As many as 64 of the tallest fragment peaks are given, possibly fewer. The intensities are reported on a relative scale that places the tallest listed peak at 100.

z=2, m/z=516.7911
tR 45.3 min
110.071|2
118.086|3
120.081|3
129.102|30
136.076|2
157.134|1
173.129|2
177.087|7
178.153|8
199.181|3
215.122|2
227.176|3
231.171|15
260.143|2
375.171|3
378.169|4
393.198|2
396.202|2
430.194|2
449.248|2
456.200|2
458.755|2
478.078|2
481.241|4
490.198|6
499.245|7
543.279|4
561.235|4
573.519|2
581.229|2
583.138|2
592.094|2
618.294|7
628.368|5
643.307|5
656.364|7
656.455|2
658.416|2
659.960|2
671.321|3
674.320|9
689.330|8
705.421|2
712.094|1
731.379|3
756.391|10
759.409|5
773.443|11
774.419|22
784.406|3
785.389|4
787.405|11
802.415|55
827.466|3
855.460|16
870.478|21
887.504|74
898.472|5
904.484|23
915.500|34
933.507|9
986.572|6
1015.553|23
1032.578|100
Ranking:
1) KMDDKALLV (99%)
Mods: none
Monoisotopic mass: 1031.5685 Da
Cleavages seen: 8 of 8
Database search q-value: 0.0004
Species: Homo sapiens
Residues whose order the peaks leave open: none
Peaks accounted for:
118.086	y1
231.171	y2
260.143	b2
375.171	b3
393.198	b7-NH3 2+
430.194	int. DDKA
449.248	b8-H2O 2+
490.198	b4
618.294	b5
658.416	y6
671.321	b6-H2O
689.330	b6
773.443	y7
774.419	a7
784.406	b7-H2O
785.389	b7-NH3
802.415	b7
887.504	a8
898.472	b8-NH3
904.484	y8
915.500	b8
1032.578	prec

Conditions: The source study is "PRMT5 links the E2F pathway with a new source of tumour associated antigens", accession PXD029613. The biological material was derived from Homo sapiens. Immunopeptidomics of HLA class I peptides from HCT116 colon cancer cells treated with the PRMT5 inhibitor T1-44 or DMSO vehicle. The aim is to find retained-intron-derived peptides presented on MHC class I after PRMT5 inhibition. Sample conditions: strain: HCT116; material: colon cancer cells. The samples were not digested with a protease. Instrument | Orbitrap Fusion Lumos.